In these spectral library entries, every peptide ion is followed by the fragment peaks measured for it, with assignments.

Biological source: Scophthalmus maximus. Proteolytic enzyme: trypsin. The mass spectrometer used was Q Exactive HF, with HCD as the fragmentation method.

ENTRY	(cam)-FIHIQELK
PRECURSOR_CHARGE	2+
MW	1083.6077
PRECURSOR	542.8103
mass/charge | Abund [%] | ion
--- | --- | ---
110.071 | 30 | imm. H
120.081 | 17 | imm. F
129.102 | 26 | y1-H2O
130.086 | 18 | y1-NH3
132.081 | 4 | 
136.076 | 20 | 
144.102 | 7 | 
147.113 | 31 | y1
155.082 | 9 | 
157.134 | 6 | 
159.092 | 6 | 
173.128 | 6 | 
175.119 | 7 | 
177.102 | 77 | a1
183.150 | 7 | 
199.181 | 12 | 
200.139 | 18 | 
201.123 | 5 | 
211.145 | 4 | 
227.175 | 10 | 
228.135 | 8 | 
232.112 | 5 | 
245.165 | 5 | 
249.161 | 6 | 
251.150 | 10 | int. IH
256.130 | 7 | 
260.197 | 23 | y2
279.145 | 8 | 
290.186 | 82 | a2
318.182 | 7 | b2
361.201 | 4 | 
384.224 | 20 | y6 2+
415.246 | 5 | 
440.768 | 7 | y7 2+
442.255 | 8 | 
455.242 | 16 | b3
499.289 | 6 | y4-H2O
500.276 | 5 | y4-NH3
508.250 | 11 | int. HIQE
517.298 | 17 | y4
520.298 | 13 | 
568.324 | 9 | b4
621.334 | 13 | 
630.385 | 20 | y5
656.413 | 8 | 
660.359 | 5 | 
684.416 | 6 | 
696.381 | 11 | b5
702.365 | 5 | 
732.423 | 7 | 
745.400 | 6 | 
746.388 | 6 | 
767.441 | 100 | y6
797.416 | 5 | 
815.437 | 10 | 
825.426 | 24 | b6
829.481 | 15 | 
856.533 | 13 | 
857.522 | 5 | 
858.481 | 8 | 
859.470 | 6 | 
880.522 | 18 | y7
938.508 | 7 | b7
970.489 | 8 | 
Estimated confidence: probable